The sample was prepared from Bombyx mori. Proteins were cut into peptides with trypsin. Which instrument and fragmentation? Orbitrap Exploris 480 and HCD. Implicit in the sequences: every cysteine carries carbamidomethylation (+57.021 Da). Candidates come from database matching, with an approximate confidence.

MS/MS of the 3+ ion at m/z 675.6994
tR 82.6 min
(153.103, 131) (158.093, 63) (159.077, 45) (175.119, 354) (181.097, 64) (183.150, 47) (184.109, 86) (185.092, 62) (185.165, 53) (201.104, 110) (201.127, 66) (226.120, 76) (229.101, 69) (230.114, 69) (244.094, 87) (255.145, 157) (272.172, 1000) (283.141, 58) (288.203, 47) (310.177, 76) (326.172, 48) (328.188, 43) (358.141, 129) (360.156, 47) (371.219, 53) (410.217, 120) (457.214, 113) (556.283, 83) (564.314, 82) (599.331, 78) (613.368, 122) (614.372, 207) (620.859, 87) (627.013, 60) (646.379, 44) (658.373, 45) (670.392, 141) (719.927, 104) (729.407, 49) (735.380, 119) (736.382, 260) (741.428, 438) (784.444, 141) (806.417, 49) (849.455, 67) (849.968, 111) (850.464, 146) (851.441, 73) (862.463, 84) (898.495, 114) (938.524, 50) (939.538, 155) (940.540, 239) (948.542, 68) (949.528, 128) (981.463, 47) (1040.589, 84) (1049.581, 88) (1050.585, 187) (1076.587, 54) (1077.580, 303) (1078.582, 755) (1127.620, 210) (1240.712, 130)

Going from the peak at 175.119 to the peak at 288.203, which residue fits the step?
The step is 113.084; leucine or isoleucine (L/I) has residue mass 113.084 and matches it.

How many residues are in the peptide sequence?
The peptide is 19 residues long.

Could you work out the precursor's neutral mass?
2024.076 Da = 3 × (m/z − 1.00728).

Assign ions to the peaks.
- y1-NH3+, 158.093
- y1+, 175.119
- b3+, 230.114
- y2+, 288.203
- internal EVV-H2O, 310.177
- internal EVV, 328.188
- y6++, 371.219
- internal PMEV, 457.214
- internal PMEVV, 556.283
- y10++, 564.314
- y16+++, 599.331
- y11++, 620.859
- y12++, 670.392
- y13++, 719.927
- y6+, 741.428
- y14++, 784.444
- y15++, 849.968
- y15++ iso1, 850.464
- y16++, 898.495
- y9+, 1040.589
- y10+, 1127.620
- y11+, 1240.712

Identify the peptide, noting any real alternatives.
{"AGTPMEVVISGNKPENIIR": "confident"}